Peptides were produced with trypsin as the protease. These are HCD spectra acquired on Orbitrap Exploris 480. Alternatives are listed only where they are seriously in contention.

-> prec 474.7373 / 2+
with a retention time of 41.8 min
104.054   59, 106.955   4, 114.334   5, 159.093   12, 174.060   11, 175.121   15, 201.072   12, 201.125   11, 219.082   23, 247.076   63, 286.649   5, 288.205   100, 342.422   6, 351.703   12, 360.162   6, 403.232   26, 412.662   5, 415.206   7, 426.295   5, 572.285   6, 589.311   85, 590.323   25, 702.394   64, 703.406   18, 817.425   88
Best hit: MDIWDLR (prob. 0.99)
Modified residues: none
Molecular formula: C42H65N11O12S
Intensity explained: 84%
Bonds covered: 6 of 6
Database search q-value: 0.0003
Neutral mass: 947.460 Da
Specificity: one end was not made by the enzyme
Peak identities: y1 = 175.121; y2 = 288.205; y3 = 403.232; y4 = 589.311; y5 = 702.394; y5^2 = 351.703; y6 = 817.425; b2 = 247.076; b3 = 360.162; y4-NH3 = 572.285; y4-NH3^2 = 286.649; a2 = 219.082; imm(M) = 104.054; imm(W) = 159.093